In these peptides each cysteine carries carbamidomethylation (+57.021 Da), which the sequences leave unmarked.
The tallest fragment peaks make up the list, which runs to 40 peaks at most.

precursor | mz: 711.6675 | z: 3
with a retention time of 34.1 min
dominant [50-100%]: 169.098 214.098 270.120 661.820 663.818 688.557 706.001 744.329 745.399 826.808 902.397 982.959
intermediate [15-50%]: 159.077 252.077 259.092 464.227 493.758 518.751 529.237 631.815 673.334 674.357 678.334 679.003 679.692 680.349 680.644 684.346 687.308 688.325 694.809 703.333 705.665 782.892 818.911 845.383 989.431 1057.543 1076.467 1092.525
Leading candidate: APPQTHLPSGASSGTGSASATHGG
Certainty: 90%
Close rivals: nothing close
Modifications: none
Calculated monoisotopic mass: 2131.9883 Da
Precursor mass error: -3.6 ppm
Explained intensity: 49%
Organism: Homo sapiens
Identified fragments: int AS 159.077, b2 169.098, y3 270.120, int PQTH 464.227, b10++ 493.758, y6 529.237, y8 687.308, y17++ 694.809, prec-H2O+++ 705.665, prec-NH3+++ 706.001, y9 744.329, b7 745.399, y10 845.383, y11 902.397, y22++ 982.959, y12 989.431, b11 1057.543, y13 1076.467

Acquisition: The biological source of the sample is Homo sapiens. Experimental condition: strain: U2OS; material: cells; time: 2 h; extract: TiO2 phosphopeptide enrichment; method: SILAC; Q Exactive; fraction: TiO2 round 2, SCX fraction 04. Which fragmentation method? HCD.